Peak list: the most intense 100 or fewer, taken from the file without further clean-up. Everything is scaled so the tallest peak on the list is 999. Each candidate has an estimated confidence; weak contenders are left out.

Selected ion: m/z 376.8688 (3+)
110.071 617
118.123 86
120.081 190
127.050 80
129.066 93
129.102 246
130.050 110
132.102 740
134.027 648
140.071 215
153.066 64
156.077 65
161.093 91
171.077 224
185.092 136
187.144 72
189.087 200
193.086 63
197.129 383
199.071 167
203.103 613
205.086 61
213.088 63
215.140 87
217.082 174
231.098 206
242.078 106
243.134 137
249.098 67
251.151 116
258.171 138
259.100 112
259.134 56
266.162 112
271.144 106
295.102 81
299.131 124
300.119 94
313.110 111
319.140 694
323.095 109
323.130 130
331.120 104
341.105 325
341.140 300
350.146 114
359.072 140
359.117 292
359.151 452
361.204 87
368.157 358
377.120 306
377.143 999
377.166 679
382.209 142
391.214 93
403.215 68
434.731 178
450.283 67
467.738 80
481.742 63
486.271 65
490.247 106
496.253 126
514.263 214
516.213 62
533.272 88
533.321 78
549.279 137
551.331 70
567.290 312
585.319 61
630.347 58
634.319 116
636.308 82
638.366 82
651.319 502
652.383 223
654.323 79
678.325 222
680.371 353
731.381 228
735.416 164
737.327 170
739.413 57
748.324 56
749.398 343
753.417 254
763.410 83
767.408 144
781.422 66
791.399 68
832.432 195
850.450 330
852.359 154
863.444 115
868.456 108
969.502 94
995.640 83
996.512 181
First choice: TEHKALTSEI
Assignment confidence: very strong
Alternative assignments: none
Matched intensity: 28%; Protein match: Dolichyl-diphosphooligosaccharide--protein glycosyltransferase subunit 1 (RPN1, P04843); Location: 521-530; Species: Homo sapiens; Neutral mass: 1127.585 Da
Identified fragments: {"132.102": "y1", "231.098": "b2", "368.157": "b3", "496.253": "b4", "567.290": "b5", "680.371": "b6", "781.422": "b7", "391.214": "b7(2+)", "868.456": "b8", "434.731": "b8(2+)", "243.134": "y2-H2O", "213.088": "b2-H2O", "350.146": "b3-H2O", "549.279": "b5-H2O", "763.410": "b7-H2O", "382.209": "b7-H2O(2+)", "850.450": "b8-H2O", "490.247": "b9-H2O(2+)", "203.103": "a2", "652.383": "a6", "450.283": "internal-HKAL", "110.071": "Imm-H"}

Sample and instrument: Sample from Homo sapiens. Sample details: material: primary tumor tissue (large intestine); clinical group: mucinous adenocarcinoma; extract: HLA class I peptides (W6/32 immunoprecipitation). No digest: the peptides were measured without adding a protease. MS/MS acquired on Orbitrap Ascend.